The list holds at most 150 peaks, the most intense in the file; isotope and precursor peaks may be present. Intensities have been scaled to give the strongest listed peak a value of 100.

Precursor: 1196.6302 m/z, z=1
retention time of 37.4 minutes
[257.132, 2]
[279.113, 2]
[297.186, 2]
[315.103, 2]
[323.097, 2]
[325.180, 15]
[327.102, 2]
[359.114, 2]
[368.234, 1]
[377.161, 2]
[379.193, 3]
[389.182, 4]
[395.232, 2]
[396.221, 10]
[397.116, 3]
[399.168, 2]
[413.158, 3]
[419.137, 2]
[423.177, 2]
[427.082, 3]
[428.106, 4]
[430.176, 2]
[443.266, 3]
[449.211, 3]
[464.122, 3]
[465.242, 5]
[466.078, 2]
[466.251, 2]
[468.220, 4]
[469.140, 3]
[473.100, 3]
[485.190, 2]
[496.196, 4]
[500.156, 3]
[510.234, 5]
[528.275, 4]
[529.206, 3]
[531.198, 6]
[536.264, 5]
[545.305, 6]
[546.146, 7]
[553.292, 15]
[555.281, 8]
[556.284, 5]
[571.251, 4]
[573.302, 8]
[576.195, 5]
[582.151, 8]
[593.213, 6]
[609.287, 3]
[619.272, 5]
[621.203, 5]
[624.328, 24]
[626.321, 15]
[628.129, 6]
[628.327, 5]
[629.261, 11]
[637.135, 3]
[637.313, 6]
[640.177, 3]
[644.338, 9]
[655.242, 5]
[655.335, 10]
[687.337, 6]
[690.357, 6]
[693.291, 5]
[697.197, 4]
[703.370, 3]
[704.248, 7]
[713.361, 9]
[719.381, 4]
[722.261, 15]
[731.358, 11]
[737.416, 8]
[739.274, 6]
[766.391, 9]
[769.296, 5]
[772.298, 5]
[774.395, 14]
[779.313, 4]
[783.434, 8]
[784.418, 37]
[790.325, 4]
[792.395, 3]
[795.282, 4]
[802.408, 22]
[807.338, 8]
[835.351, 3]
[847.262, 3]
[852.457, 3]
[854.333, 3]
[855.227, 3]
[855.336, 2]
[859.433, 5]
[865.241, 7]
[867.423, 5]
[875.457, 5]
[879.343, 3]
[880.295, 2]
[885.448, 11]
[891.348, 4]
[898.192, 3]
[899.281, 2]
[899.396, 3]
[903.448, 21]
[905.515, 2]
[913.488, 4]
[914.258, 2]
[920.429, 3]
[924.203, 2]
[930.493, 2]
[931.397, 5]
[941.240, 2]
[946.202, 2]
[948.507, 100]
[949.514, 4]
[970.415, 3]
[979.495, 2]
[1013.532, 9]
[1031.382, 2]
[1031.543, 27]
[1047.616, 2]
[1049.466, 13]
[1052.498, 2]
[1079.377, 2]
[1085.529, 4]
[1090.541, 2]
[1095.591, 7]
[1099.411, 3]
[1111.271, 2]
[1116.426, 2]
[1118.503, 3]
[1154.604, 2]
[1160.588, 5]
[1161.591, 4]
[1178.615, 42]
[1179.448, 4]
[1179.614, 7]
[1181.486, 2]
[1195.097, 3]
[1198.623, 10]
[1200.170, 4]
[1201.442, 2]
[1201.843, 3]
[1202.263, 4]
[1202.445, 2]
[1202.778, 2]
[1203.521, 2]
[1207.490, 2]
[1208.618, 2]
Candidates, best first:
  TFPNIASATKF, probability 99%
Elemental formula: C56H85N13O16
Calculated monoisotopic mass: 1195.6237 Da
Precursor mass error: -0.7 ppm
Share of listed intensity explained: 45%
Bonds covered: 9 of 10
Organism: Homo sapiens
Measured neutral mass: 1195.623 Da
Order taken from the database: P3-N4
Identified fragments: int(PNI) = 325.18 | y3+ = 395.23 | int(PNIA) = 396.22 | y4+ = 466.25 | y5-NH3+ = 536.26 | a5+ = 545.31 | y5+ = 553.29 | b5-H2O+ = 555.28 | b5-H2O+ isotope = 556.28 | b5+ = 573.30 | y6+ = 624.33 | b6-H2O+ = 626.32 | b6+ = 644.34 | a7+ = 703.37 | b7-H2O+ = 713.36 | b7+ = 731.36 | y7+ = 737.42 | b8+ = 802.41 | a9+ = 875.46 | b9-H2O+ = 885.45 | b9+ = 903.45 | y9-H2O+ = 930.49 | y9+ = 948.51 | y9+ isotope = 949.51 | b10-H2O+ = 1013.53 | b10+ = 1031.54 | y10+ = 1095.59 | p-H2O+ = 1178.62 | p-H2O+ isotope = 1179.61

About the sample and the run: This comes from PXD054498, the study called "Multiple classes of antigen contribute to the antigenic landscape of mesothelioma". Sample species: Homo sapiens. Experimental condition: material: pleural effusion cells; clinical group: epithelioid malignant pleural mesothelioma; extract: HLA class I peptides (W6/32 immunoprecipitation). Data were acquired on peptides that had not been treated with a protease. Instrument for these spectra: Bruker Daltonics timsTOF series.